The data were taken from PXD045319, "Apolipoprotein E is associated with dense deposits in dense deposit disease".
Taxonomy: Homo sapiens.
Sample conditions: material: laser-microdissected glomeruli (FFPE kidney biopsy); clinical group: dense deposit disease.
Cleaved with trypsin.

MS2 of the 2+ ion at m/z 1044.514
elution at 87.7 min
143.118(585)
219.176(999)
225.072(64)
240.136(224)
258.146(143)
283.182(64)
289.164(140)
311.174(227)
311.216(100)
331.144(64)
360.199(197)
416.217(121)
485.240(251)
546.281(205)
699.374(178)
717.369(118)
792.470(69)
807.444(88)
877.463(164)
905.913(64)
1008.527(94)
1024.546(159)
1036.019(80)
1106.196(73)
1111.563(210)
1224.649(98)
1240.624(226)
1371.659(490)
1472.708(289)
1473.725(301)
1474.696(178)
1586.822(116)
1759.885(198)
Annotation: 289.164 (y3 +GGR), 360.199 (y4 +A), 546.281 (y5 +W), 877.463 (y8 +AFL), 1024.546 (y9 +F), 1111.563 (y10 +S), 1240.624 (y11 +E), 1371.659 (y12 +M), 1472.708 (y13 +T), 1759.885 (y16 +SSL), 258.146 (b2 +[+57.0215]-LS), 416.217 (b4 +AS), 717.369 (b7 +SLT), 240.136 (b2-H2O), 311.174 (b3-H2O), 485.240 (b5-H2O), 699.374 (b7-H2O), 143.118 (a1), 1036.019 (parent-NH3^2)
Candidate: [+57.0215]-LSASSLTMESFAFLWAGGR (prob. 0.70) or another sequence or form (prob. 0.30)